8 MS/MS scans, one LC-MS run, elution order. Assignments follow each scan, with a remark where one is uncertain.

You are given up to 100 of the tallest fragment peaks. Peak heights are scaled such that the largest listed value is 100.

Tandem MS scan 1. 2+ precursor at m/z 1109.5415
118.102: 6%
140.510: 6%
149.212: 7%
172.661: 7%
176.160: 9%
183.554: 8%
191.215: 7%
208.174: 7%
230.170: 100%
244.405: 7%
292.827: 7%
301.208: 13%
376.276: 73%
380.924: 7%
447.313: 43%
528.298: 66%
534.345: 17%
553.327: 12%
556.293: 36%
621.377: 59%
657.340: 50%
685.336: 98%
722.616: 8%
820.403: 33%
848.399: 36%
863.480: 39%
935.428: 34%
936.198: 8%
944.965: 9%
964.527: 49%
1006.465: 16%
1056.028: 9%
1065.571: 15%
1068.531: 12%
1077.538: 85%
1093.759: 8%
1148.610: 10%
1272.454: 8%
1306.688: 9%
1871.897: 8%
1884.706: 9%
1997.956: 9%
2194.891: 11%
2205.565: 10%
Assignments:
- 230.17: whole tag
- 301.21: b1
- 376.28: y1
- 447.31: y2
- 528.30: a4
- 534.35: y3
- 556.29: b4
- 621.38: y4
- 657.34: a5
- 685.34: b5
- 820.40: a6
- 848.40: b6
- 863.48: y7
- 935.43: b7
- 964.53: y8
- 1006.47: b8
- 1065.57: y9
- 1077.54: prec-CH4SO²⁺
- 1148.61: y10-CH4SO
- 1306.69: y12-CH4SO
Interpretation: (tmt)-AD(-h2o)SAEYSAM(ox)TTGGQSSAK(tmt) (75%); alternatively (tmt)-ADS(-h2o)AEYSAM(ox)TTGGQSSAK(tmt) (15%)
Too few site-determining ions to place the modification firmly.

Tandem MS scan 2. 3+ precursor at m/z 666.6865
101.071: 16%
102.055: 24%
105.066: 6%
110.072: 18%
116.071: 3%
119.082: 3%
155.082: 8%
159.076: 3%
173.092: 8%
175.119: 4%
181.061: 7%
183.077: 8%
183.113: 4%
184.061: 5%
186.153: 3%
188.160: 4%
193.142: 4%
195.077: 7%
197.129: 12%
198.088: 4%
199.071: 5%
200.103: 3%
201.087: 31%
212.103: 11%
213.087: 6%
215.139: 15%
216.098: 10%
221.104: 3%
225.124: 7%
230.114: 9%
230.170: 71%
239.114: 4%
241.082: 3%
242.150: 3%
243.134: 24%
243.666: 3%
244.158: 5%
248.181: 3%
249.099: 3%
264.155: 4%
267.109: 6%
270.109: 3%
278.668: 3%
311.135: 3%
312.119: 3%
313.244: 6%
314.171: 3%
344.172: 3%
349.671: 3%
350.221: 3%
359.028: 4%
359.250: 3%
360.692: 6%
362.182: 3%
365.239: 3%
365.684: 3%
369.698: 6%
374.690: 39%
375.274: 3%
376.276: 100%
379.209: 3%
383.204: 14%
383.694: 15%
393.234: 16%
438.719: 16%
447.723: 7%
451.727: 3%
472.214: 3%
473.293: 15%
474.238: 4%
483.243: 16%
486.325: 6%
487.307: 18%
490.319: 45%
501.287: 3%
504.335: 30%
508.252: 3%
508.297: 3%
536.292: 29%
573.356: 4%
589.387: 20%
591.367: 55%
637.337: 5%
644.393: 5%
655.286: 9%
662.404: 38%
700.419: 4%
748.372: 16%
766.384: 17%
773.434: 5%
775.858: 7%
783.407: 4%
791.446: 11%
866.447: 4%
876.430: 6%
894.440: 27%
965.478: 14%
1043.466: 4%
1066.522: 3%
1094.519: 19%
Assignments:
- 101.07: imm. Q
- 102.06: imm. E
- 230.17: whole tag
- 244.16: y2-NH3²⁺
- 314.17: internal-AEL
- 359.25: y1-NH3
- 365.24: a1
- 376.28: y1
- 393.23: b1
- 486.33: y2-H2O
- 487.31: y2-NH3
- 504.34: y2
- 508.30: a2
- 536.29: b2
- 573.36: y3-H2O
- 591.37: y3
- 637.34: a3
- 644.39: y4-H2O
- 662.40: y4
- 748.37: b4-H2O
- 766.38: b4
- 773.43: y5-H2O
- 791.45: y5
- 866.45: a5
- 876.43: b5-H2O
- 894.44: b5
- 965.48: b6
- 1066.52: a7
- 1094.52: b7
Interpretation: (tmt)-YE(me)ETQAELEASQK(tmt) (90%)

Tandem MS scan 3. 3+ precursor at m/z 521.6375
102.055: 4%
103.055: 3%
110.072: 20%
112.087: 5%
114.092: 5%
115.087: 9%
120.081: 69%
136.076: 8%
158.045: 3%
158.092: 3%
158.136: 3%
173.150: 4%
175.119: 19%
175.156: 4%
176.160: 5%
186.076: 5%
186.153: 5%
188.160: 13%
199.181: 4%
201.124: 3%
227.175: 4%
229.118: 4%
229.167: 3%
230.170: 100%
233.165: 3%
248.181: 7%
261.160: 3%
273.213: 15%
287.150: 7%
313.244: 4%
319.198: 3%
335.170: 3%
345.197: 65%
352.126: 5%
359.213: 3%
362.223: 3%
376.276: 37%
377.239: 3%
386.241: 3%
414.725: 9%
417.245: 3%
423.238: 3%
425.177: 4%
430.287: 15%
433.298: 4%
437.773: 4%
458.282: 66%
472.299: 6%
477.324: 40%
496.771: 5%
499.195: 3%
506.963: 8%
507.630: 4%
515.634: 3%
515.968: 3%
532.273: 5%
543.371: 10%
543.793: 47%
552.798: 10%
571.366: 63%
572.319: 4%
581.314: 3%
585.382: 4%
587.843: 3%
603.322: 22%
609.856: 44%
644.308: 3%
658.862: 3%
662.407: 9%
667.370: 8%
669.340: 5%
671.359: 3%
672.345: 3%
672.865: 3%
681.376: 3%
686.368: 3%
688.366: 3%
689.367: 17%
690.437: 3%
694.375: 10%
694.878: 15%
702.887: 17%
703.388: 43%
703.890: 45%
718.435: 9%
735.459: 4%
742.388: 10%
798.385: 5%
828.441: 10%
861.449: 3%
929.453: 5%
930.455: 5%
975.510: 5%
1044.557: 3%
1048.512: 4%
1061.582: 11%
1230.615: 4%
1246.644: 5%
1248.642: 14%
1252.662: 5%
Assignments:
- 112.09: imm. R-NH3
- 120.08: imm. F
- 199.18: internal-LL-CO
- 227.18: internal-LL
- 230.17: whole tag
- 233.17: internal-LF-CO
- 261.16: internal-LF
- 345.20: b1
- 376.28: y1
- 414.73: y5-NH3²⁺
- 423.24: y5²⁺
- 430.29: a2
- 437.77: b5²⁺
- 458.28: b2
- 477.32: y2
- 496.77: y6²⁺
- 515.63: prec-H2O³⁺
- 515.97: prec-H2O³⁺ 13C
- 543.37: a3
- 543.79: b7²⁺
- 571.37: b3
- 609.86: y8²⁺
- 671.36: y4-H2O
- 672.35: y4-NH3
- 689.37: y4
- 690.44: a4
- 718.44: b4
- 828.44: y5-NH3
- 975.51: y6-NH3
Interpretation: (tmt)-DLLFRD(-h2o)DTK(tmt) (45%); alternatively (tmt)-DLLFRDD(-h2o)TK(tmt) (45%)
Too few site-determining ions to place the modification firmly.

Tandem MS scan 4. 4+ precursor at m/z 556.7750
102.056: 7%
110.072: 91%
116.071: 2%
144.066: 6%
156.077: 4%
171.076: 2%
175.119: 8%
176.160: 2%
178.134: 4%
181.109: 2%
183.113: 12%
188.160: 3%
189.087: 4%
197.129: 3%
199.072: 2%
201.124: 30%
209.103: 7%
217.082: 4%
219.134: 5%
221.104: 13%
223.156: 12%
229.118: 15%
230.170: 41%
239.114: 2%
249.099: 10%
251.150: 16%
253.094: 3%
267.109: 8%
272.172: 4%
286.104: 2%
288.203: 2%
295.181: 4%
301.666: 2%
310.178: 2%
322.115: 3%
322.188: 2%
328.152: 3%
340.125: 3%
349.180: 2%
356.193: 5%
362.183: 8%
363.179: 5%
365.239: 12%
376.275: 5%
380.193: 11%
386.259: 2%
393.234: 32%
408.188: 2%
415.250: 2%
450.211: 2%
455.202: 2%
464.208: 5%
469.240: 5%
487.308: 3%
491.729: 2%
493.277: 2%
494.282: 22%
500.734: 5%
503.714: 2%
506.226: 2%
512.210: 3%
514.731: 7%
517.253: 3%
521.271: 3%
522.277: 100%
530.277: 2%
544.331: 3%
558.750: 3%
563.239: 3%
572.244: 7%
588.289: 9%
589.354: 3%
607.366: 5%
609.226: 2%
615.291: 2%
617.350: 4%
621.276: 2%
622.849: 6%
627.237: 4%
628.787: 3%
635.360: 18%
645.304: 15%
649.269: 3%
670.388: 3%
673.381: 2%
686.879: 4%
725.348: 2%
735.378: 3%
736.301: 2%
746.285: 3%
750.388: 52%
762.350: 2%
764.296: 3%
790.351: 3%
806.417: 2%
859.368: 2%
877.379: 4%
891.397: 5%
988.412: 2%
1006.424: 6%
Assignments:
- 102.06: imm. E
- 110.07: imm. H
- 171.08: internal-TS-H2O
- 181.11: internal-HA-CO
- 189.09: internal-TS
- 199.07: internal-DT-H2O
- 201.12: y2-H2O
- 209.10: internal-HA
- 217.08: internal-DT
- 219.13: y2
- 223.16: internal-HL-CO
- 229.12: internal-ID
- 230.17: whole tag
- 239.11: internal-EH-CO
- 249.10: internal-EH-H2O
- 251.15: internal-HL
- 253.09: internal-DH
- 267.11: internal-EH
- 322.12: internal-SDH-H2O
- 322.19: internal-AHL
- 340.13: internal-SDH
- 356.19: y3
- 362.18: internal-HLE-H2O
- 365.24: a1
- 380.19: internal-HLE
- 393.23: b1
- 493.28: internal-LEHI
- 494.28: a2
- 517.25: internal-HLEH
- 522.28: b2
- 607.37: a3
- 617.35: b3-H2O
- 635.36: b3
- 735.38: y6
- 750.39: b4
- 806.42: y7
Interpretation: (tmt)-YEIDLDTSDHAHLEHIS (99%)

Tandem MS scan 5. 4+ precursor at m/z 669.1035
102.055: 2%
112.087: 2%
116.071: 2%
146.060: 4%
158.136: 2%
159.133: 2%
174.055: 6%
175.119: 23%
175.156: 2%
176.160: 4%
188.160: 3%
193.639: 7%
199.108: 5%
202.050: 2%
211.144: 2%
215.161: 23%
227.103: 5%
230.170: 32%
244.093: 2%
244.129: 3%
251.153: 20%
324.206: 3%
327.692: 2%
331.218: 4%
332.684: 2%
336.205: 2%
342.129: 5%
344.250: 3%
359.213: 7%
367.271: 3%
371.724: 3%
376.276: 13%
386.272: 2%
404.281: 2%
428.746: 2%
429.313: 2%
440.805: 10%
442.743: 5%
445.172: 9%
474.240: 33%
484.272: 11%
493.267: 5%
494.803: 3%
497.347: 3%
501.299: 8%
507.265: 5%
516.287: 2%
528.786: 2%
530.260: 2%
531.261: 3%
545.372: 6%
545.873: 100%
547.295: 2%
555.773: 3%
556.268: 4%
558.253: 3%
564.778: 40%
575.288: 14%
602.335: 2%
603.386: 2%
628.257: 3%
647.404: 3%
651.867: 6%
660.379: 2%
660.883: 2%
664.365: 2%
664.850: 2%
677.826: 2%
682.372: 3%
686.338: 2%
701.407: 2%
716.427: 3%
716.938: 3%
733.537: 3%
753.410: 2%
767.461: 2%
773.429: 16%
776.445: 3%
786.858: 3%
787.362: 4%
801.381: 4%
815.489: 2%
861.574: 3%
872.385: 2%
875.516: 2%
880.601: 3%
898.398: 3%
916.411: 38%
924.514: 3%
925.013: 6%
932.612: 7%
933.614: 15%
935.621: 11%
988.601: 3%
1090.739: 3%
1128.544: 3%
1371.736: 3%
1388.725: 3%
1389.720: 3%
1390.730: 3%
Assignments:
- 102.06: imm. E
- 112.09: imm. R-NH3
- 175.12: y1
- 193.64: b1²⁺
- 230.17: whole tag
- 251.15: b2²⁺
- 324.21: y3²⁺
- 342.13: internal-EDP
- 386.27: b1
- 442.74: b6²⁺
- 445.17: internal-PEW(diox)
- 484.27: b2-NH3
- 494.80: y6²⁺
- 501.30: b2
- 507.27: b7²⁺
- 555.77: b8-H2O²⁺
- 556.27: b8-NH3²⁺
- 558.25: internal-PEW(diox)I
- 564.78: b8²⁺
- 602.34: internal-EK(tmt)D
- 628.26: internal-PTANED
- 647.40: y3
- 651.87: y8-NH3²⁺
- 660.38: y8²⁺
- 660.88: y8²⁺ 13C
- 664.85: prec-NH3⁴⁺
- 677.83: b10²⁺
- 682.37: b4-NH3
- 701.41: internal-VEK(tmt)D
- 753.41: b5-NH3
- 773.43: y10²⁺
- 776.45: y4
- 786.86: b11²⁺
- 787.36: b11²⁺ 13C
- 875.52: y5
- 988.60: y6
- 1128.54: b8
Interpretation: (tmt)-RDPTANEDPEW(diox)ILVEK(tmt)DR (90%)

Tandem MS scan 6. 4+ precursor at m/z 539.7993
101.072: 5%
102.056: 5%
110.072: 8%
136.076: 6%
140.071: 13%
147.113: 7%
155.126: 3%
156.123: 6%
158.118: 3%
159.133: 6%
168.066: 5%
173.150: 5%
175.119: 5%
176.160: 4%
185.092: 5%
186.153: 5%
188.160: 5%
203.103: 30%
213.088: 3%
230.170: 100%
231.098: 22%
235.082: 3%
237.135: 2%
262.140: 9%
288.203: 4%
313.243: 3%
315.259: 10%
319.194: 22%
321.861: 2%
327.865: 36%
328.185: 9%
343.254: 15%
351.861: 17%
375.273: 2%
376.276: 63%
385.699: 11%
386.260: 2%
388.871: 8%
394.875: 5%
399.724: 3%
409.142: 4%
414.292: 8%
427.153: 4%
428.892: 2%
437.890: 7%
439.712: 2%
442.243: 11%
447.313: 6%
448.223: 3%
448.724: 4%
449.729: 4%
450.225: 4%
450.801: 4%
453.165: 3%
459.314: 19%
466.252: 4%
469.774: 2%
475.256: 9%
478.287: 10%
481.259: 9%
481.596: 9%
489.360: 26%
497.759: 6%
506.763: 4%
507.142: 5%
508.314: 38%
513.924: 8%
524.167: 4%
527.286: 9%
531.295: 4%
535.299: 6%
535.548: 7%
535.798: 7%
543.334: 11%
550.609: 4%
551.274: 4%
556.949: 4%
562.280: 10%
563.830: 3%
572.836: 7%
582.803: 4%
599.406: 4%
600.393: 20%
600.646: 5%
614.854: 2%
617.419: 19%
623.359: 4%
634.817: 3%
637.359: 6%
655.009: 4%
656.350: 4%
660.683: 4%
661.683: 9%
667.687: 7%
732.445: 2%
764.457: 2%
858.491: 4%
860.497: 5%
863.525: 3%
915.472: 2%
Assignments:
- 101.07: imm. Q
- 102.06: imm. E
- 230.17: whole tag
- 315.26: a1
- 343.25: b1
- 376.28: y1
- 385.70: y4²⁺
- 414.29: b2
- 442.24: y5²⁺
- 450.80: b4²⁺
- 489.36: y2
- 497.76: y6-H2O²⁺
- 506.76: y6²⁺
- 508.31: b5²⁺
- 524.17: internal-EID(ca)Q
- 535.30: prec-H2O⁴⁺
- 535.55: prec-NH3⁴⁺
- 535.80: prec-NH3⁴⁺ 13C
- 543.33: b3
- 562.28: y7-H2O²⁺
- 563.83: b6-H2O²⁺
- 572.84: b6²⁺
- 599.41: y3-H2O
- 600.39: y3-NH3
- 617.42: y3
- 637.36: b7²⁺
Interpretation: (tmt)-IAEK(tmt)DEEIDQLK(tmt) and a calcium ion in place of two protons (+37.947 Da), position not fixed by the fragments (90%)

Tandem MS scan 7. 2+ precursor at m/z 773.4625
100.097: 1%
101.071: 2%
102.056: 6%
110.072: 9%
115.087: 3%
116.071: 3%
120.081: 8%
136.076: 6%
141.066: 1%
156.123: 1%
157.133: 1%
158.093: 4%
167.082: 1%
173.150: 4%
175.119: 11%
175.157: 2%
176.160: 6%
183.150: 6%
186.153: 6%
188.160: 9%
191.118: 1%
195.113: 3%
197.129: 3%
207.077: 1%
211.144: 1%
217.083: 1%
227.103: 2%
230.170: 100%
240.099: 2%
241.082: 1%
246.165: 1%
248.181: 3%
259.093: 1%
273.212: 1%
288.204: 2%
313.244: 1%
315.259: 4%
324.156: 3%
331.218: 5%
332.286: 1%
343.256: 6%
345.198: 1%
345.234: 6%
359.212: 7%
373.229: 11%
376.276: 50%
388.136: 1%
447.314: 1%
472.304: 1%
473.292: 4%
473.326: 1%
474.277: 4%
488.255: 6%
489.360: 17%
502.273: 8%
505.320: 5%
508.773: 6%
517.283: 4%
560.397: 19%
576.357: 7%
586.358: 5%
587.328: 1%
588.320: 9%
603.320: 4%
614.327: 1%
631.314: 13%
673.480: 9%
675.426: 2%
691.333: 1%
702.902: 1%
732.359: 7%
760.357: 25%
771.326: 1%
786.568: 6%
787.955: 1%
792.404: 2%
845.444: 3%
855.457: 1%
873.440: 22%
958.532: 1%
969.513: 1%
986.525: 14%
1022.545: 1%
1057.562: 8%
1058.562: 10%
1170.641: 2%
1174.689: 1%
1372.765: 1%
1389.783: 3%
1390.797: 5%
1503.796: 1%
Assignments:
- 102.06: imm. E
- 230.17: whole tag
- 331.22: a1
- 359.21: b1
- 376.28: y1
- 488.26: b2
- 489.36: y2
- 560.40: y3
- 603.32: a3
- 631.31: b3
- 673.48: y4
- 732.36: a4
- 760.36: b4
- 786.57: y5
- 845.44: a5
- 873.44: b5
- 958.53: a6
- 986.53: b6
- 1057.56: b7
- 1058.56: b7 13C
- 1170.64: b8
Interpretation: (tmt)-EEE(me)ELIALK(tmt) (30%); alternatively (tmt)-E(me)EEELIALK(tmt) (30%); alternatively (tmt)-EE(me)EELIALK(tmt) (25%)
Too few site-determining ions to place the modification firmly.

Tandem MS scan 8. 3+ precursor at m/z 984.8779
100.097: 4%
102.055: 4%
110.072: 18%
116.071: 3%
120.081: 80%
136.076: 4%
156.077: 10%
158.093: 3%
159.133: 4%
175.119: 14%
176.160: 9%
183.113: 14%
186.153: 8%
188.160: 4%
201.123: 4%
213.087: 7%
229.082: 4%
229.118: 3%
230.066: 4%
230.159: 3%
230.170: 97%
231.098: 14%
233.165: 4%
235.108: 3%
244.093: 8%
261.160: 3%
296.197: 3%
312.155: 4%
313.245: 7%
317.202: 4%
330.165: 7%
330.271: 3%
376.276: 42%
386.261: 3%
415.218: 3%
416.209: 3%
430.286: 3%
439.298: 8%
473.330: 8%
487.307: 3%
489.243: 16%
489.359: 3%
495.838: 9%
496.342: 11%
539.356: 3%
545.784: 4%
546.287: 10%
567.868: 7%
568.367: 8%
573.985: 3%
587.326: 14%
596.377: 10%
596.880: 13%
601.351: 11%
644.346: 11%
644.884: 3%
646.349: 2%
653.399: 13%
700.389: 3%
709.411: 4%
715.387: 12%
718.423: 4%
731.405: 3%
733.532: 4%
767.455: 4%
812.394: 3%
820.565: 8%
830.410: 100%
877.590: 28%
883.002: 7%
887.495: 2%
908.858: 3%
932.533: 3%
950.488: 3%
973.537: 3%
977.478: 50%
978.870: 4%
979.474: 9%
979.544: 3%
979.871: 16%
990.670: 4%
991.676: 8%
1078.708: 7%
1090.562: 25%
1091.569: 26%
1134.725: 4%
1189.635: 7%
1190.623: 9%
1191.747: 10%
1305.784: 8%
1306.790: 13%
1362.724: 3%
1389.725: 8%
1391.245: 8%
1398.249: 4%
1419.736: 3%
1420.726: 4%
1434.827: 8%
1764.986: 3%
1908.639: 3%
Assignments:
- 102.06: imm. E
- 120.08: imm. F
- 183.11: internal-VT-H2O
- 201.12: internal-VT
- 213.09: internal-TE-H2O
- 229.12: internal-EV
- 230.17: whole tag
- 231.10: internal-TE
- 233.17: internal-FL-CO
- 244.09: internal-EN
- 261.16: internal-FL
- 312.16: internal-VTE-H2O
- 330.17: internal-VTE
- 376.28: y1
- 439.30: y4²⁺
- 489.24: b6²⁺
- 495.84: y5²⁺
- 496.34: y5²⁺ 13C
- 539.36: y6²⁺
- 545.78: b7²⁺
- 567.87: y7²⁺
- 568.37: y7²⁺ 13C
- 587.33: b2
- 596.38: y8²⁺
- 596.88: y8²⁺ 13C
- 644.35: b3
- 644.88: y9-NH3²⁺
- 653.40: y9²⁺
- 709.41: y10-NH3²⁺
- 715.39: b4
- 733.53: y2
- 767.46: y11²⁺
- 812.39: b5-H2O
- 820.57: y3
- 830.41: b5
- 877.59: y4
- 977.48: b6
- 978.87: prec-H2O³⁺
- 990.67: y5
- 1090.56: b7
- 1091.57: b7 13C
- 1134.73: y7
- 1189.64: b8
- 1191.75: y8
- 1305.78: y9
- 1434.83: y10
Interpretation: (tmt)-EK(succ)GADFLVTEVENGGSLGSK(tmt)K(tmt) (90%)

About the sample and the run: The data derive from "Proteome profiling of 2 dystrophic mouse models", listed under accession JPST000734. The sample was obtained from Mus musculus. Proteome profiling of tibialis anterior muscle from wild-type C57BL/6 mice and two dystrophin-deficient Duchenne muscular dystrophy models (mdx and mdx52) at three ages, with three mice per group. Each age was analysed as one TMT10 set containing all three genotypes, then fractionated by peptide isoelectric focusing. Experimental condition: strain: C57BL/6 background; material: tibialis anterior muscle; health: mixed: healthy and Duchenne muscular dystrophy models; time: 80 weeks of age; multiplexed genotypes: wild type, mdx, mdx52 (3 mice each); fraction: IEF fraction 35. Digestion was done with trypsin. For these measurements the instrument was Q Exactive and fragmentation was done by HCD.